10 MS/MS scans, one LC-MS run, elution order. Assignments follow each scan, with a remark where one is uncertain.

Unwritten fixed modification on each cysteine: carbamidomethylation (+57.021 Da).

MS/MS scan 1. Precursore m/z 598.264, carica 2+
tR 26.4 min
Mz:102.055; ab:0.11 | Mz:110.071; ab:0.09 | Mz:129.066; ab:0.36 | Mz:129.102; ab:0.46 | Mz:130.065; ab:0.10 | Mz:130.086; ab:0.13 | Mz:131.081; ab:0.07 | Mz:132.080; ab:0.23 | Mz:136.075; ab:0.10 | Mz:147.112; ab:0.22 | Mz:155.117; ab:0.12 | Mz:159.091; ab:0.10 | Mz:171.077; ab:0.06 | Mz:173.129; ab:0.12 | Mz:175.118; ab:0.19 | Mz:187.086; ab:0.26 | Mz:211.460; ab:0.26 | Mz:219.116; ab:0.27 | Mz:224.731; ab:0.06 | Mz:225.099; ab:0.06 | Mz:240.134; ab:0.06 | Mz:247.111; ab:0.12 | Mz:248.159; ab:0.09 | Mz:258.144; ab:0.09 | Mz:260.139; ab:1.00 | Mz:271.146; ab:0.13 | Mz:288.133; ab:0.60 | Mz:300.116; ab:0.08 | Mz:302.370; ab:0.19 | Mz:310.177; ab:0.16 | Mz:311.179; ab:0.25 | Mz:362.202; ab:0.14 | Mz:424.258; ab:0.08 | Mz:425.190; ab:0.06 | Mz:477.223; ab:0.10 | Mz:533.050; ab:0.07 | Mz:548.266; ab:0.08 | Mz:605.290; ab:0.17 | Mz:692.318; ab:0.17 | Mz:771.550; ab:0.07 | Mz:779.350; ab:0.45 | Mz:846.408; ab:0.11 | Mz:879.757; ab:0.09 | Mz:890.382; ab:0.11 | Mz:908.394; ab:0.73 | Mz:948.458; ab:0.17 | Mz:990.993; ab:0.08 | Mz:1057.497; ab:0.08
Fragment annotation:
  147.112 y1 +K
  248.159 y2 +T
  362.202 y3 +N
  477.223 y4 +N(deam)
  548.266 y5 +A
  605.290 y6 +G
  692.318 y7 +S
  779.350 y8 +S
  908.394 y9 +E
  288.133 b2 +TW
  129.102 y1-H2O
  130.086 y1-NH3
  890.382 y9-H2O
  260.139 a2
  129.066 int(GA)
  102.055 imm E
  159.091 imm W
First choice: TWESSGAN(deam)NTK (prob. 0.95); TWESSGANN(deam)TK (prob. 0.05)

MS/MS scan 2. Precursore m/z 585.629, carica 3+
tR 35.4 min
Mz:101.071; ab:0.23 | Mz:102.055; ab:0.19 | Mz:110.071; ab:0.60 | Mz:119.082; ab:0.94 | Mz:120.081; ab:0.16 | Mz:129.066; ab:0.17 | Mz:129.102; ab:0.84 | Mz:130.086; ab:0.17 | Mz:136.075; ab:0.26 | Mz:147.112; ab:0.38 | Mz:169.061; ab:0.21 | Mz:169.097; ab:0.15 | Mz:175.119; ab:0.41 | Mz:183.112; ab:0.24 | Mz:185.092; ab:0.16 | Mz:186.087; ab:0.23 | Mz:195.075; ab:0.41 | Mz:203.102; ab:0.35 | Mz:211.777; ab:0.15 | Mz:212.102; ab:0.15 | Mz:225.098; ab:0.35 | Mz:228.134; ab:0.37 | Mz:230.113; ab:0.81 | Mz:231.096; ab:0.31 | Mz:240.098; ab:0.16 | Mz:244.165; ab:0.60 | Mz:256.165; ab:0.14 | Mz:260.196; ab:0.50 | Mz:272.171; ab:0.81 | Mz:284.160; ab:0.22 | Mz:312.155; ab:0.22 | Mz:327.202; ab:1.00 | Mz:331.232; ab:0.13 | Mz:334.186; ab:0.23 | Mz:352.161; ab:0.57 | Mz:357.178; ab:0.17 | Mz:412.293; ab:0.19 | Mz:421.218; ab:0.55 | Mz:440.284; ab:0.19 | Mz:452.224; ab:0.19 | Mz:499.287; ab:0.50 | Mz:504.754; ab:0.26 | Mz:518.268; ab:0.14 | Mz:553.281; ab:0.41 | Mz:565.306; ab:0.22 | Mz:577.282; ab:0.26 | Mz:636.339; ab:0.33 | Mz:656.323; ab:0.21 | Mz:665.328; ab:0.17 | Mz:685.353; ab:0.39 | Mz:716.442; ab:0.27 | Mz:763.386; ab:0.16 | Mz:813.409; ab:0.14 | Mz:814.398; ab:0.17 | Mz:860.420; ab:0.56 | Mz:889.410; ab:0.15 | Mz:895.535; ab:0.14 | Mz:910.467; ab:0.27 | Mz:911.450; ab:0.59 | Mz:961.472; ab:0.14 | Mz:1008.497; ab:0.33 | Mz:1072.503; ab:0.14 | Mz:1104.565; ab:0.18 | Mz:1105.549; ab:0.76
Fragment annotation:
  147.112 y1 +K
  244.165 y2 +P
  499.287 y5 +PSA
  685.353 y7 +GE
  814.398 y8 +Q(deam)
  911.450 y9 +P
  1008.497 y10 +P
  504.754 y10++
  1105.549 y11 +P
  553.281 y11++
  665.328 y13++ +HS
  763.386 y15++ +PV
  230.113 b2 +TQ
  129.102 y1-H2O
  130.086 y1-NH3
  656.323 y13-H2O++
  212.102 b2-H2O
  334.186 int(PVH)
  421.218 int(PVHS)
  518.268 int(PVHSP)
  101.071 imm Q
  102.055 imm E
  110.071 imm H
First choice: TQPVHSPPPQ(deam)GEPSAPK (prob. 0.95)

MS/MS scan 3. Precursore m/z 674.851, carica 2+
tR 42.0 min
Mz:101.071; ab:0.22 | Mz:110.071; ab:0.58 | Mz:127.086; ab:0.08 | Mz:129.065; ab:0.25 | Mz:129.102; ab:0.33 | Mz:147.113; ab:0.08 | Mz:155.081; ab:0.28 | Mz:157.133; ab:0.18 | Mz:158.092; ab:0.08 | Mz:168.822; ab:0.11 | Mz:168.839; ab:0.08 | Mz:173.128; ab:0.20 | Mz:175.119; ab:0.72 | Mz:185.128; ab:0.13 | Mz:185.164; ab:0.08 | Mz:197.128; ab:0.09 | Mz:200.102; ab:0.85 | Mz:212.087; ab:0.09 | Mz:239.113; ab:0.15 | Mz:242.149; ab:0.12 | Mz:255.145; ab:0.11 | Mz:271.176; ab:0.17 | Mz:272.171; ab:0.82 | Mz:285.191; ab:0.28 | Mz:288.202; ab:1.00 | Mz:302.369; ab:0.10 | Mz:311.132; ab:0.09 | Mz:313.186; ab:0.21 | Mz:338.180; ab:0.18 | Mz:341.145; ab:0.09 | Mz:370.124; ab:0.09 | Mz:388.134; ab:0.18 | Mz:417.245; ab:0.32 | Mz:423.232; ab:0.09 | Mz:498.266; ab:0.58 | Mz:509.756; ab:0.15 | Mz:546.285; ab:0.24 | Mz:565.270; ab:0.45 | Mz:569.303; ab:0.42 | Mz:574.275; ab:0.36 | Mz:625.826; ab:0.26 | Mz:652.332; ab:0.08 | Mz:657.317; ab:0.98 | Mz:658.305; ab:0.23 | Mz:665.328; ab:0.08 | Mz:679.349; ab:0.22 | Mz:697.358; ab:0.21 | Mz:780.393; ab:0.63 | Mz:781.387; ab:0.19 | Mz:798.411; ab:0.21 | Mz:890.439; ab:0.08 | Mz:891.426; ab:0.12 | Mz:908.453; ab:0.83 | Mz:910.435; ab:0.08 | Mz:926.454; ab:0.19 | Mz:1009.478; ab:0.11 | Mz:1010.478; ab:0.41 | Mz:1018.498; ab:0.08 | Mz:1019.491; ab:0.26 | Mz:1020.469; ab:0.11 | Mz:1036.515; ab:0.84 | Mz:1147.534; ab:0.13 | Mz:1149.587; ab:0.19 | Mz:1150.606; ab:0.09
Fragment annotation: no ion series assigned
First choice: none found

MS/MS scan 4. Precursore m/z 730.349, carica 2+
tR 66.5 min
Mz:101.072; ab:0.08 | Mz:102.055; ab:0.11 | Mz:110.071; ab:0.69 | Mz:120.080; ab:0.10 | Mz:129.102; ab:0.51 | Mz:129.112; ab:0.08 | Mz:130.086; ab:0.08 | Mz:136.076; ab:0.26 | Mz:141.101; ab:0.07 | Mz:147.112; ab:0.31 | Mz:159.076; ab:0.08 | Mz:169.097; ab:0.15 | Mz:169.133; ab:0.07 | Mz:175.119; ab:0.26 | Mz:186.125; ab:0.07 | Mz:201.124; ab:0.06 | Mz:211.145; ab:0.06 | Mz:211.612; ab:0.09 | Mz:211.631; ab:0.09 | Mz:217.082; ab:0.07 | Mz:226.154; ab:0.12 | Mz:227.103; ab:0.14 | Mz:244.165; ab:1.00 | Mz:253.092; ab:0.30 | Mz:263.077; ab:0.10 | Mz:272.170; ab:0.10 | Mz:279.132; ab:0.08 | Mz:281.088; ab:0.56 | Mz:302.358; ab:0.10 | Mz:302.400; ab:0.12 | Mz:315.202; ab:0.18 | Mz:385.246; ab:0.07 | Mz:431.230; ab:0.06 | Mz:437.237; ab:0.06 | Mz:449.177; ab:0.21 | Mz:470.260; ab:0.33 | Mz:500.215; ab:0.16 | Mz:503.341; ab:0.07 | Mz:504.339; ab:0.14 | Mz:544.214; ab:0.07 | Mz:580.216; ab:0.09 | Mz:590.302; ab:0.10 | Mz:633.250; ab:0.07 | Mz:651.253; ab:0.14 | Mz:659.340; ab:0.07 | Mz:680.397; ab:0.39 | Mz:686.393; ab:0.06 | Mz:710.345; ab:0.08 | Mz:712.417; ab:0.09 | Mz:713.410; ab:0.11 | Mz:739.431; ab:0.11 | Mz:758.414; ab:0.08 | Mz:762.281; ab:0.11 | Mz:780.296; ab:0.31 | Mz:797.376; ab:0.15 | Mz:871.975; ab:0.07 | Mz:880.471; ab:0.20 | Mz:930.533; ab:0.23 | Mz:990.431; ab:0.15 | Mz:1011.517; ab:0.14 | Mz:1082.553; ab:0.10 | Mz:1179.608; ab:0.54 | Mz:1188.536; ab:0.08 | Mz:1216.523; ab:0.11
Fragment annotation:
  147.112 y1 +K
  244.165 y2 +P
  470.260 y4 +PE
  680.397 y6 +PL
  880.471 y8 +AE
  1011.517 y9 +M
  1082.553 y10 +A
  1179.608 y11 +P
  590.302 y11++
  281.088 b2 +(fo)-DH
  449.177 b4 +PA
  580.216 b5 +M
  651.253 b6 +A
  780.296 b7 +E
  990.431 b9 +PL
  1216.523 b11 +PE
  129.102 y1-H2O
  130.086 y1-NH3
  226.154 y2-H2O
  263.077 b2-H2O
  633.250 b6-H2O
  762.281 b7-H2O
  253.092 a2
  1188.536 a11
  141.101 int(PA-CO)
  169.097 int(PA)
  211.145 int(PL)
  227.103 int(EP)
  437.237 int(EPLP)
  500.215 int(PAMAE)
  102.055 imm E
  110.071 imm H
First choice: (fo)-DHPAMAEPLPEPK (prob. 0.75); another sequence or form (prob. 0.25)

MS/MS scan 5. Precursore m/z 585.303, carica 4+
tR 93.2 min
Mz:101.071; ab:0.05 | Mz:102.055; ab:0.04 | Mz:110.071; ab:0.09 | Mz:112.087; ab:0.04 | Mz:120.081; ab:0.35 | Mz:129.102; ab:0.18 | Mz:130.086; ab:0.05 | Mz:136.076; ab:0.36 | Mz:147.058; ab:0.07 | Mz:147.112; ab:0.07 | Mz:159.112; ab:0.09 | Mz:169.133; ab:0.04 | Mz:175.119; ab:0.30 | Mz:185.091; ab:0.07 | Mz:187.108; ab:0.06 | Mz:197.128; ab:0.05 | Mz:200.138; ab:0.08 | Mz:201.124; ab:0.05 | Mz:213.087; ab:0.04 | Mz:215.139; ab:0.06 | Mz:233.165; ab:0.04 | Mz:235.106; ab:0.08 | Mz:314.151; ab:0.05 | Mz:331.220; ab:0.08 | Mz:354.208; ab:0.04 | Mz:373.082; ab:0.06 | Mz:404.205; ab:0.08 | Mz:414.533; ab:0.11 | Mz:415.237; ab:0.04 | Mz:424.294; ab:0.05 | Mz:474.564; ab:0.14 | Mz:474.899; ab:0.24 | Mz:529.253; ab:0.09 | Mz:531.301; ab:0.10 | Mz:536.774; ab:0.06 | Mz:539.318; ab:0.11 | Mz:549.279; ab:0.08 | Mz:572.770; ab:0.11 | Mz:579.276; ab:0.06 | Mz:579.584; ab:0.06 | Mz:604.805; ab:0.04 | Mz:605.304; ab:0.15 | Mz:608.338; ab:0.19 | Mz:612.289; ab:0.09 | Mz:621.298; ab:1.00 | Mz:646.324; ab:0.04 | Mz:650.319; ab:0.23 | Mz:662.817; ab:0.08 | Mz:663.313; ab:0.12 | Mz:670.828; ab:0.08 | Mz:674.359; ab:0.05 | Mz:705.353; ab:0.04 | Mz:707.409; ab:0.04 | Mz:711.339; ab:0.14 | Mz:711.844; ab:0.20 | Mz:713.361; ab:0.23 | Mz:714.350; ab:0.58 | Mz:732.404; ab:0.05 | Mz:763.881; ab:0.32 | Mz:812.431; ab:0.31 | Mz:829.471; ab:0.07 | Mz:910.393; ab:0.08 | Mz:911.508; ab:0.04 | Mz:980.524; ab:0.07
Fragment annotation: no ion series assigned
First choice: no confident match

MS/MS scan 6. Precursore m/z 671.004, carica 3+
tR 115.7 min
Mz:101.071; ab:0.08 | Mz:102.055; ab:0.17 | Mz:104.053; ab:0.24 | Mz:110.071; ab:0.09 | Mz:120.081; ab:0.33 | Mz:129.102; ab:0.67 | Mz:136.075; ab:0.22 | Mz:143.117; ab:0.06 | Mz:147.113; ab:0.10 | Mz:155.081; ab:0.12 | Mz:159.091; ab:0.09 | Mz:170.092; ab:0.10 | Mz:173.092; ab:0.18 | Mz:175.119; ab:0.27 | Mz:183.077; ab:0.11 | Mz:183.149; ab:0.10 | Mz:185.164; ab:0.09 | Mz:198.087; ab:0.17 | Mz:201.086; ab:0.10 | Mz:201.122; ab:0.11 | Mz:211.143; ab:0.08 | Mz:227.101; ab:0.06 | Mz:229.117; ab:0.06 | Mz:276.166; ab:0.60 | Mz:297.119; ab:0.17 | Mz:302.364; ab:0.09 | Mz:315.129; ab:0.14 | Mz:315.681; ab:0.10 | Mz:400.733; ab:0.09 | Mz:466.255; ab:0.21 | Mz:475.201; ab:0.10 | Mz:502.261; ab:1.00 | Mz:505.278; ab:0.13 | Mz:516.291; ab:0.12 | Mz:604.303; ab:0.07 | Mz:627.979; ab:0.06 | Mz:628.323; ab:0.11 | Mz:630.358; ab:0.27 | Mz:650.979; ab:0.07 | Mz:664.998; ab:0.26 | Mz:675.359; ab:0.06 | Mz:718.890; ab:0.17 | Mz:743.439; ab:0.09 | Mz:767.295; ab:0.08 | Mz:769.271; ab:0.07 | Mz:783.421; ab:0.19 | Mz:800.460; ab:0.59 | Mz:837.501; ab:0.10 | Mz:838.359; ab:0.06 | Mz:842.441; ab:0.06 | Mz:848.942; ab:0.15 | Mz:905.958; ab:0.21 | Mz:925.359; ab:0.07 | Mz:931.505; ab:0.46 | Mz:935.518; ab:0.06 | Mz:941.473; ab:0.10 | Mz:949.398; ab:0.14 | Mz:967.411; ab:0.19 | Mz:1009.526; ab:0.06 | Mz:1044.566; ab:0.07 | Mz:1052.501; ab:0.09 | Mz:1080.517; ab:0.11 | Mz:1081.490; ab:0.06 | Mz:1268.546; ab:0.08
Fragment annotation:
  175.119 y1 +R
  276.166 y2 +T
  502.261 y4 +PE
  630.358 y5 +K
  315.681 y5++
  743.439 y6 +L
  800.460 y7 +G
  400.733 y7++
  931.505 y8 +M
  466.255 y8++
  1044.566 y9 +I
  783.421 y14++
  848.942 y15++ +M
  905.958 y16++ +N
  604.303 y16+++
  941.473 y17++ +A
  627.979 y17+++
  201.086 b2 +EA
  315.129 b3 +N
  767.295 b7
  967.411 b9 +VT
  1268.546 b12 +IMG
  183.077 b2-H2O
  297.119 b3-H2O
  949.398 b9-H2O
  102.055 a1
  173.092 a2
  664.998 parent-H2O+++
  201.122 int(VT)
  227.101 int(PE)
  104.053 imm M
  628.323 y17+++ isotope
First choice: EANMEGIVTIMGLKPETR, carrying a sodium ion in place of a proton (+21.982 Da) at an undetermined site (prob. 0.90)

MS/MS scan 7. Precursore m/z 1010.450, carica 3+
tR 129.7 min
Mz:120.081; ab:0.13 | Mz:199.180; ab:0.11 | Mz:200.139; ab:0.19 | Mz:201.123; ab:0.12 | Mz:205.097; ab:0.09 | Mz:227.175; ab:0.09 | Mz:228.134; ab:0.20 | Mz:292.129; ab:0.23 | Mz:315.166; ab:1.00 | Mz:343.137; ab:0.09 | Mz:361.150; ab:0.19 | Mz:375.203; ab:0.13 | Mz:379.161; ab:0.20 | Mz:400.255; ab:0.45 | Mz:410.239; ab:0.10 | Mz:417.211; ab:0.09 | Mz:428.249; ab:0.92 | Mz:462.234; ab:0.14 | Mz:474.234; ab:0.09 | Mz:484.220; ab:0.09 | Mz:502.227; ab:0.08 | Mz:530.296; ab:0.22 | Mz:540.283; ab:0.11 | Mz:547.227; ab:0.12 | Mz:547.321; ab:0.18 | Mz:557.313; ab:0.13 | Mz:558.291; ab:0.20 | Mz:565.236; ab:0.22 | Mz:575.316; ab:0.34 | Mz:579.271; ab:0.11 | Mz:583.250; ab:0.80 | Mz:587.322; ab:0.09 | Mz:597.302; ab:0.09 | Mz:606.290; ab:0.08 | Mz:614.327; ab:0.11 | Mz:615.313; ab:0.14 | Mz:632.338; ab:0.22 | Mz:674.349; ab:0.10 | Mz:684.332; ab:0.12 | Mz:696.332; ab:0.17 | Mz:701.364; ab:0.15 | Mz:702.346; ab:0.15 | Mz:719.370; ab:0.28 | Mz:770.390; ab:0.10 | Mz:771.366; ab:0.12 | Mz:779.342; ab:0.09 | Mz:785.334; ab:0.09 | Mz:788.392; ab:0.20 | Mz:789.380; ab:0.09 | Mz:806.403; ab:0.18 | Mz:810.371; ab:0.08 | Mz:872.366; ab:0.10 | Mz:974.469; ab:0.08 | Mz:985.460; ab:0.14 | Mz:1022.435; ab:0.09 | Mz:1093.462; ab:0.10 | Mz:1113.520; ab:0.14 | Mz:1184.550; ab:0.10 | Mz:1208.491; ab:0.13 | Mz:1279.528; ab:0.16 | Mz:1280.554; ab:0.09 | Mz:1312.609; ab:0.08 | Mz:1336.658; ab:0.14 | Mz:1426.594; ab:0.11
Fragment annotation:
  579.271 y4
  779.342 y6 +AE
  1022.435 y8 +NE
  1093.462 y9 +A
  547.227 y9++
  1208.491 y10 +D
  1279.528 y11 +A
  1426.594 y12 +F
  785.334 b6
  872.366 b7 +S
  985.460 b8 +L
  1113.520 b9 +Q
  1184.550 b10 +A
  1312.609 b11 +Q
  484.220 b8-H2O++
  120.081 imm F
First choice: (fo)-RQDLEDSLQAQQYFADANEAESWMR (prob. 0.40); RQDLEDS(fo)LQAQQYFADANEAESWMR (prob. 0.05); another sequence or form (prob. 0.55)

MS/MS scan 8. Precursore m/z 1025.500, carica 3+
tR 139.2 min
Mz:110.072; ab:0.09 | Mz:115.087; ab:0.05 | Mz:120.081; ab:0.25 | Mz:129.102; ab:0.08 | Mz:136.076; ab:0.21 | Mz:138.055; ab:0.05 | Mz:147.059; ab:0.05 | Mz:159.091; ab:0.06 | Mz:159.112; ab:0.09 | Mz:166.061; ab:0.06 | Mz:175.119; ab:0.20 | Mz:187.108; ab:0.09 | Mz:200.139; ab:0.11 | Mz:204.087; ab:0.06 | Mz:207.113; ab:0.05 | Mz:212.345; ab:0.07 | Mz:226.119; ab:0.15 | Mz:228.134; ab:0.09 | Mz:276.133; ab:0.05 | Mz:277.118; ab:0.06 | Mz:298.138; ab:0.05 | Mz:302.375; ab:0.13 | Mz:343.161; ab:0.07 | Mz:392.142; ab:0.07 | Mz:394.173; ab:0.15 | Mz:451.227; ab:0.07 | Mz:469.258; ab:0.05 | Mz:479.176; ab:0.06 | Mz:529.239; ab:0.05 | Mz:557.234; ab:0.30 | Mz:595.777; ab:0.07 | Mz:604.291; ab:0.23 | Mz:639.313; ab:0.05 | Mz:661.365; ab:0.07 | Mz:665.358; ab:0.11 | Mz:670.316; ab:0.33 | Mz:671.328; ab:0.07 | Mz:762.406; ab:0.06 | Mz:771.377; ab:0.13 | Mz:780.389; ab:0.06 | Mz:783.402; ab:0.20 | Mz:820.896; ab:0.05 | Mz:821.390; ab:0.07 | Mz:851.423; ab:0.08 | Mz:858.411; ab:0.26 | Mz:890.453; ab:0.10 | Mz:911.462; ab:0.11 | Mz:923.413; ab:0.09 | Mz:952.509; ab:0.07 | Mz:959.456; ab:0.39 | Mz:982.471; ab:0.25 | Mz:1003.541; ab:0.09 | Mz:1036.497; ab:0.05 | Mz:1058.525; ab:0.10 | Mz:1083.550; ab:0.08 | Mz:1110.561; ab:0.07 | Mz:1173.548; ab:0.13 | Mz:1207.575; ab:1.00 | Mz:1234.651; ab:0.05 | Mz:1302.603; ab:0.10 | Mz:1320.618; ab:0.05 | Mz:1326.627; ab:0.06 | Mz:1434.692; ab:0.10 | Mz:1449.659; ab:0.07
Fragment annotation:
  175.119 y1 +R
  451.227 y3 +FE
  226.119 y3++
  665.358 y5 +TL
  780.389 y6 +D
  851.423 y7 +A
  1207.575 y10 +PQM
  604.291 y10++
  1434.692 y12 +NI
  166.061 b1 +(fo)-H
  394.173 b3 +LD
  557.234 b4 +Y
  670.316 b5 +L
  783.402 b6 +I
  911.462 b7 +Q
  1083.550 b9 +AT
  1326.627 b11 +NE
  771.377 b13++ +TN
  820.896 b14++ +V
  595.777 y10-NH3++
  529.239 a4
  200.139 int(NI-CO)
  228.134 int(NI)
  277.118 int(FE)
  110.072 imm H
  120.081 imm F
  136.076 imm Y
  671.328 b5 isotope
  821.390 b14++ isotope
First choice: (fo)-HLDYLIQATNETNVNIPQMADTLFER (prob. 0.85); another sequence or form (prob. 0.15)

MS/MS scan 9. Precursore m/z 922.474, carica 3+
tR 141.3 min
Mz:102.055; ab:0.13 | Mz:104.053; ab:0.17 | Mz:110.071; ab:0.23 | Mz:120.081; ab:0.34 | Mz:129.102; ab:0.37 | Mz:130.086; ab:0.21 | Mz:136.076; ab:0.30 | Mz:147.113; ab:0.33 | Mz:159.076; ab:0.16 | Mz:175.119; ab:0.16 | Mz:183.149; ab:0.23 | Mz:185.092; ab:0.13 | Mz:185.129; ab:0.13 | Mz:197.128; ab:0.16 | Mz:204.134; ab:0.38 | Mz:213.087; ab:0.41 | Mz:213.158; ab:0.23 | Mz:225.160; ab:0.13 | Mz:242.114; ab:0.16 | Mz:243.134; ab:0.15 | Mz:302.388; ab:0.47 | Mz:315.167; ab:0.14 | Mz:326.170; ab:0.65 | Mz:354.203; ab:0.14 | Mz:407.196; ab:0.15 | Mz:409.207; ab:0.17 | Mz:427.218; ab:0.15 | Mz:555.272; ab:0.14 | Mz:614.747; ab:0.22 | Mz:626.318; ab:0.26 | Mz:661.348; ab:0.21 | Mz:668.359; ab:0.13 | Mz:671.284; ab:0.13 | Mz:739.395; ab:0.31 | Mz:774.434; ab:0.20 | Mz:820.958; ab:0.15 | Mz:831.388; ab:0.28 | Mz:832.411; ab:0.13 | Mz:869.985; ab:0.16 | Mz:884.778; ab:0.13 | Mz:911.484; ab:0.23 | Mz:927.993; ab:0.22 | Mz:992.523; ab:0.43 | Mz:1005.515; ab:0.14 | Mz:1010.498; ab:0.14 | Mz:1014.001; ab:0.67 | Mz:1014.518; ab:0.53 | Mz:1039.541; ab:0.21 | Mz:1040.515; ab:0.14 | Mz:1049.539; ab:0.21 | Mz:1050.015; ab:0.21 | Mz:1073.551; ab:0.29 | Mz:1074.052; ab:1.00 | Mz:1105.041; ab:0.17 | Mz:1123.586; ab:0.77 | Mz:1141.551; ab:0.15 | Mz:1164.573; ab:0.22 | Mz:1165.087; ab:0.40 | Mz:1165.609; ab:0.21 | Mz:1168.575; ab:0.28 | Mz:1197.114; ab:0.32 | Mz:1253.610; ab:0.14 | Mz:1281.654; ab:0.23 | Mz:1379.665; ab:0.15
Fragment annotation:
  147.113 y1 +K
  204.134 y2 +G
  661.348 y6
  774.434 y7 +L
  911.484 y8 +H
  1039.541 y9 +Q
  1168.575 y10 +E
  1281.654 y11 +L
  1014.001 y18++
  1049.539 y19++ +A
  884.778 y24+++
  326.170 b3 +IPD
  668.359 b6 +LTQ
  739.395 b7 +A
  1010.498 b10 +PSS
  1123.586 b11 +L
  129.102 y1-H2O
  130.086 y1-NH3
  315.167 y3-H2O
  1005.515 y18-NH3++
  1040.515 y19-H2O++
  1105.041 y20-NH3++
  992.523 b10-H2O
  183.149 a2
  185.092 int(PS)
  213.087 int(PD)
  243.134 int(LE)
  427.218 int(PDLT)
  555.272 int(PDLTQ)
  626.318 int(PDLTQA)
  102.055 imm E
  104.053 imm M
  110.071 imm H
  1014.518 y18++ isotope
First choice: IPDLTQAPSSLMETLEQHLNTLEGK (prob. 0.98)

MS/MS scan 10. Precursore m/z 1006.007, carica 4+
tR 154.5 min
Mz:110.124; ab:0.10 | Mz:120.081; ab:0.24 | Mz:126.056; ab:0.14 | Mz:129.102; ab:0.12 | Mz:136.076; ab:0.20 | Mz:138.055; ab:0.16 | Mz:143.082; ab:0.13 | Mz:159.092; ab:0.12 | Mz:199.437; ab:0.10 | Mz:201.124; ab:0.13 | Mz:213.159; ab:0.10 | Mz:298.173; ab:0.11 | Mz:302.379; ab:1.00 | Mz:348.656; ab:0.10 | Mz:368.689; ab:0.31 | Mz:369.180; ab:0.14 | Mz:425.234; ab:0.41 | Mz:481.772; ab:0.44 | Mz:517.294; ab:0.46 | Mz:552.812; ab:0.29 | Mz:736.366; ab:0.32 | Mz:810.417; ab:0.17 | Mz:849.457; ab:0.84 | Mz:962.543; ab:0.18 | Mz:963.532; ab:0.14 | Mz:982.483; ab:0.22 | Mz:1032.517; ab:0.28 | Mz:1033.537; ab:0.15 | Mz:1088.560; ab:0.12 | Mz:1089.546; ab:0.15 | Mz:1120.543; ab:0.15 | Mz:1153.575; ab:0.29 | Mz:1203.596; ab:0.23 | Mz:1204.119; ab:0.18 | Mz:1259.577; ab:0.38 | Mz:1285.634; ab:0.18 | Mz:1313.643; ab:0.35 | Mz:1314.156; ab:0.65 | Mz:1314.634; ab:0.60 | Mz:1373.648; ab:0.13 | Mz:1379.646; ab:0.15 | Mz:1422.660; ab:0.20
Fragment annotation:
  1259.577 y10
  982.483 y16++
  1088.560 y18++ +IV
  1203.596 y20++ +TE
  1313.643 y22++ +GY
  1422.660 y24++ +SM
  736.366 b7
  368.689 b7++
  849.457 b8 +L
  425.234 b8++
  962.543 b9 +I
  481.772 b9++
  517.294 b10++ +A
  552.812 b11++ +A
  1153.575 b22++
  143.082 int(AA)
  213.159 int(IV)
  136.076 imm Y
  963.532 b9 isotope
  1314.156 y22++ isotope
First choice: SHAIQQALIAAASMGYTEIVSYLLDLPEKDEEEVER picked at isotope +2 (prob. 0.90)

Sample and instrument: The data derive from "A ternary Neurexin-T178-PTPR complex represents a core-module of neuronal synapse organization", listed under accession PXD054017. The study's record names Mus musculus and Rattus norvegicus. Sample conditions: material: brain membrane fraction; treatment: none (input membranes); method: Q Exactive HF-X, HCD top25. Cleaved with trypsin. Fragmentation used: HCD.